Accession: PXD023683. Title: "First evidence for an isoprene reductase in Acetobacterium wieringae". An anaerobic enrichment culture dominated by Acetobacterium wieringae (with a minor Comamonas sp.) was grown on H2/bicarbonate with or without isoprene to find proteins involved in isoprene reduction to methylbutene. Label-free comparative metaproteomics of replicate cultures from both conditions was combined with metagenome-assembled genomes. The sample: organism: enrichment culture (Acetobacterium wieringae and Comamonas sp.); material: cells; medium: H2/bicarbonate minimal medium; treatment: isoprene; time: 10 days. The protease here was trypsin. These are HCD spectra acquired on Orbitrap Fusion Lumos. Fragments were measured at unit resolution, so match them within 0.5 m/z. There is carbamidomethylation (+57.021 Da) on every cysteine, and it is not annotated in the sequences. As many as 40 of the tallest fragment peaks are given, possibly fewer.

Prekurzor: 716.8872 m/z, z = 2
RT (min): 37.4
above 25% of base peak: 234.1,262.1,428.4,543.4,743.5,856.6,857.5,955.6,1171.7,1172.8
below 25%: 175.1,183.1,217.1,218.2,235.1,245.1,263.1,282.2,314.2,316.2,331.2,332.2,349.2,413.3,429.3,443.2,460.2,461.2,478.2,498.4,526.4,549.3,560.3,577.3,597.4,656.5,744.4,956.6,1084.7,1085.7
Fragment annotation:
y2+	218.2
a2+	234.1
b2-NH3+	245.1
b2+	262.1
y3-NH3+	314.2
b3-H2O+ or y3+	331.2
b3+	349.2
y4+	428.4
y4+ isotope	429.3
b4-H2O+	460.2
b4+	478.2
y5-NH3+	526.4
y5+	543.4
a5+	549.3
b5-NH3+	560.3
b5+	577.3
y6+	656.5
y7+	743.5
y7+ isotope	744.4
y8+	856.6
y8+ isotope	857.5
y9+	955.6
y9+ isotope	956.6
y10+	1084.7
y10+ isotope	1085.7
y11+	1171.7
y11+ isotope	1172.8
Call: NFSEVISIDPIAK [99%]
PTMs: none
Calculated mass: 1431.7609 Da
Precursor error: -0.8 ppm
Explained intensity: 87%
Backbone bonds with an ion: 9 of 12
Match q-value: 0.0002
Measured neutral mass: 1431.760 Da
Residues the ladder does not order: N1-F2, P10-I11, A12-K13